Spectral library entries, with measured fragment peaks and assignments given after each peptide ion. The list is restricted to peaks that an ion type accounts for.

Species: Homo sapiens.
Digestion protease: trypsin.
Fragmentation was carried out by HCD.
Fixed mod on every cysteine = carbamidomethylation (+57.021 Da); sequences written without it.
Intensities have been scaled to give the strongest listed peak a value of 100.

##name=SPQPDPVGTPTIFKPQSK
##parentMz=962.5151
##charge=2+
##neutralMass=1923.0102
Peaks
101.072 : 100 = imm. Q,
459.258 : 87 = y(4),
806.439 : 61 = y(15)++,
1399.792 : 56 = y(13),
1611.888 : 55 = y(15),
525.230 : 45 = b(5),
1045.607 : 44 = y(9),
129.103 : 36 = y(1)-H2O,
1203.673 : 35 = y(11),
700.905 : 30 = y(13)++ iso1,
226.119 : 30 = PQ internal,
313.150 : 28 = b(3),
700.398 : 27 = y(13)++,
587.352 : 25 = y(5),
185.093 : 20 = b(2),
157.098 : 19 = a(2),
953.507 : 19 = parent-H2O++,
147.113 : 18 = y(1),
120.082 : 16 = imm. F,
734.420 : 9 = y(6),
721.352 : 9 = b(7),
441.247 : 7 = y(4)-H2O,
130.087 : 7 = y(1)-NH3,
797.426 : 7 = y(15)-H2O++
//
How sure: confident, 99%

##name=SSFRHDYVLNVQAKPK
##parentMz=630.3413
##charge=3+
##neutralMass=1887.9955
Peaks
447.203 : 100 = b(7)++,
496.737 : 63 = b(8)++,
365.670 : 60 = b(6)++,
610.302 : 47 = b(10)++,
784.476 : 46 = y(7),
897.559 : 42 = y(8),
730.333 : 39 = b(6),
992.468 : 38 = b(8),
244.168 : 37 = y(2),
129.103 : 34 = y(1)-H2O,
136.077 : 31 = imm. Y,
893.398 : 31 = b(7),
571.361 : 29 = y(5),
553.278 : 24 = b(9)++,
670.433 : 22 = y(6),
253.095 : 22 = HD internal,
110.073 : 20 = imm. H,
228.136 : 18 = LN internal,
443.303 : 15 = y(4),
1105.549 : 14 = b(9),
659.835 : 14 = b(11)++,
624.667 : 13 = parent-NH3+++,
200.141 : 11 = AK internal,
147.114 : 11 = y(1),
449.283 : 10 = y(8)++,
372.265 : 10 = y(3),
120.083 : 9 = imm. F,
226.157 : 9 = y(2)-H2O,
964.477 : 8 = a(8),
328.202 : 8 = QAK internal,
554.336 : 8 = y(5)-NH3,
413.218 : 8 = NVQA internal,
996.632 : 8 = y(9),
416.161 : 7 = HDY internal,
723.867 : 7 = b(12)++,
342.180 : 7 = NVQ internal,
130.088 : 7 = y(1)-NH3,
515.231 : 6 = HDYV internal,
767.450 : 6 = y(7)-NH3,
478.245 : 6 = b(4),
880.540 : 6 = y(8)-NH3,
759.389 : 6 = b(13)++,
299.175 : 6 = VQA internal
//
How sure: confident, 99%

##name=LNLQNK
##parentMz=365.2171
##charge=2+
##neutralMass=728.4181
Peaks
261.157 : 100 = y(2),
502.299 : 79 = y(4),
129.103 : 77 = y(1)-H2O,
599.315 : 68 = y(5)-NH3,
228.135 : 66 = b(2),
616.342 : 55 = y(5),
372.187 : 47 = y(3)-NH3,
371.206 : 39 = y(3)-H2O,
211.108 : 37 = b(2)-NH3,
244.130 : 31 = y(2)-NH3,
200.139 : 27 = a(2),
242.150 : 21 = LQ internal,
130.087 : 20 = y(1)-NH3,
147.113 : 19 = y(1),
356.195 : 18 = NLQ internal,
243.108 : 9 = QN internal,
389.218 : 7 = y(3),
243.147 : 5 = y(2)-H2O
//
How sure: probable, 95%